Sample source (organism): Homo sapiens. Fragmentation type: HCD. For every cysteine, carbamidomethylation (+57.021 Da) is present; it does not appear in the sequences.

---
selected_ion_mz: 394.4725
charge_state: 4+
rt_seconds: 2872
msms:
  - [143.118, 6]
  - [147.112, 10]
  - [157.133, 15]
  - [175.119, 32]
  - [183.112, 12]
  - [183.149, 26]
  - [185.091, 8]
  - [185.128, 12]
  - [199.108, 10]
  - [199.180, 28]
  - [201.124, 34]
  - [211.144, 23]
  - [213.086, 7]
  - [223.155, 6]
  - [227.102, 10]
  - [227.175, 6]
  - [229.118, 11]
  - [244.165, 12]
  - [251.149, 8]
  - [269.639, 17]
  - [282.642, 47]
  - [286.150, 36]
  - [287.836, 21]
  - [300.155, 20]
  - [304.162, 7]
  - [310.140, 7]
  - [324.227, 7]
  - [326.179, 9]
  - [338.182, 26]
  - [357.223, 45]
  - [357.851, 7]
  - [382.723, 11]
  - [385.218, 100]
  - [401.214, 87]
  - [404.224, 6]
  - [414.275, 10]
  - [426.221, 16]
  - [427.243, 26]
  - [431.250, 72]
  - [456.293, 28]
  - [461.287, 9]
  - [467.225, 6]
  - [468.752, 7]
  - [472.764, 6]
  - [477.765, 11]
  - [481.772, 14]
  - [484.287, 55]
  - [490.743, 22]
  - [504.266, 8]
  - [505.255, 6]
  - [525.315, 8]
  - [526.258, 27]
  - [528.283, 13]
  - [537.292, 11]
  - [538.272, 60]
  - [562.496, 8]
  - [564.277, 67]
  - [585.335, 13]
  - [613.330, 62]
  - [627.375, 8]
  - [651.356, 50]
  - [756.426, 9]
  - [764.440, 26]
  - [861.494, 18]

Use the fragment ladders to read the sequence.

Given a precursor m/z of 394.4725 and a charge of 4+, the neutral mass equals 1573.861 Da.

y ions in order from the C-terminus, measured from water plus a proton (19.018):
y1 175.119: +156.101 = R
y2 304.162: +129.043 = E
y3 401.214: +97.052 = P
y4 538.272: +137.058 = H
y5 651.356: +113.084 = L/I
y6 764.440: +113.084 = L/I
y7 861.494: +97.054 = P
The last y ion falls 713.37 short of MH+, which corresponds to unidentified residues

With a proton (1.007) as the starting point, the b ladder from the N-terminus reads:
b2 286.150: +285.143 = possibly E + R, or V + W (order not shown)
b3 385.218: +99.068 = V
b4 484.287: +99.069 = V
b5 613.330: +129.043 = E

From b 613.330, y 861.494 and the neutral mass: 101.05 = T

What the steps support is [gap 285.143]VVETPLLHPER; they leave the rest open. L is written for L/I.

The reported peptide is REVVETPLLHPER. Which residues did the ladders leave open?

RE weighs 285.144, for the gap of 285.143.
Peptide mass: 1573.858 Da (calculated).

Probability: 99%
Peaks accounted for: 175.119 -> y(1)+; 183.149 -> internal PL-CO; 199.108 -> internal TP; 199.180 -> internal LL-CO; 201.124 -> internal EV-CO; 211.144 -> internal PL; 223.155 -> internal LH-CO; 227.102 -> internal PE; 227.175 -> internal LL; 229.118 -> internal EV; 251.149 -> internal LH; 269.639 -> y(4)++; 286.150 -> b(2)+; 287.836 -> y(7)+++; 304.162 -> y(2)+; 324.227 -> internal PLL; 326.179 -> y(5)++; 357.223 -> a(3)+; 382.723 -> y(6)++; 385.218 -> b(3)+; 401.214 -> y(3)+; 431.250 -> y(7)++; 456.293 -> a(4)+; 461.287 -> internal PLLH; 472.764 -> y(8)-H2O++; 481.772 -> y(8)++; 484.287 -> b(4)+; 537.292 -> y(9)-H2O++; 538.272 -> y(4)+; 585.335 -> a(5)+; 613.330 -> b(5)+; 651.356 -> y(5)+; 764.440 -> y(6)+; 861.494 -> y(7)+